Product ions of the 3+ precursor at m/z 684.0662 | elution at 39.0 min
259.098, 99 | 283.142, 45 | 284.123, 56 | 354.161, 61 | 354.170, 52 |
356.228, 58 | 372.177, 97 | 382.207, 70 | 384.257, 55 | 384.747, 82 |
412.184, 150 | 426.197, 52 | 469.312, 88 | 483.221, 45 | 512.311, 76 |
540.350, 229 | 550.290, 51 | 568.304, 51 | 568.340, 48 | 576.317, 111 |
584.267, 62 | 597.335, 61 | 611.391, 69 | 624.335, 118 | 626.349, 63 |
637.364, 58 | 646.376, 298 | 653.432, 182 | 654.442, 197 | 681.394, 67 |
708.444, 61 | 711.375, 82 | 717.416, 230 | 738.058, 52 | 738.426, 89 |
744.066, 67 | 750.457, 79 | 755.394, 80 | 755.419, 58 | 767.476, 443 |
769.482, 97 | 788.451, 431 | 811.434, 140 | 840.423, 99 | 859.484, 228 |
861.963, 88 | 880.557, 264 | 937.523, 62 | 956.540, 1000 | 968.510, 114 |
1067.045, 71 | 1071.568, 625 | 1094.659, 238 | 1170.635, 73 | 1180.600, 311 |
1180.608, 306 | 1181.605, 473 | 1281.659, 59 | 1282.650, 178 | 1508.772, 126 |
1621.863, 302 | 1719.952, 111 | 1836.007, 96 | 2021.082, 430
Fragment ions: 284.123: int. DPA; 356.228: b4; 384.257: int. KALA; 469.312: b5; 540.350: b6; 646.376: y6; 653.432: b7; 717.416: y7; 767.476: b8; 788.451: y8; 859.484: y9; 880.557: b9; 956.540: y10; 1071.568: y11; 1094.659: b11; 1170.635: y12
ID: GVKALAINLVDPAAAGTVIEK
Estimated confidence: 99%
Mods: none
Chemical formula: C92H160N24O28
Monoisotopic mass: 2049.1834 Da
Mass error: -3.2 ppm
Share of listed intensity explained: 45%
Cleavages seen: 12 of 20
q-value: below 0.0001
Residues whose order the peaks leave open: G1-A4, G16-K21

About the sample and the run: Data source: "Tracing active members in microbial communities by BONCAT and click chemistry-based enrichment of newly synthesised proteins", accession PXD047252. The study covers Saccharomyces cerevisiae and Escherichia coli str. K-12 substr. W3110. Sample details: extract: newly synthesised protein eluate (amino acid-blocked streptavidin beads). Enzymatic digestion was performed using trypsin. The instrument used was Bruker Daltonics timsTOF series.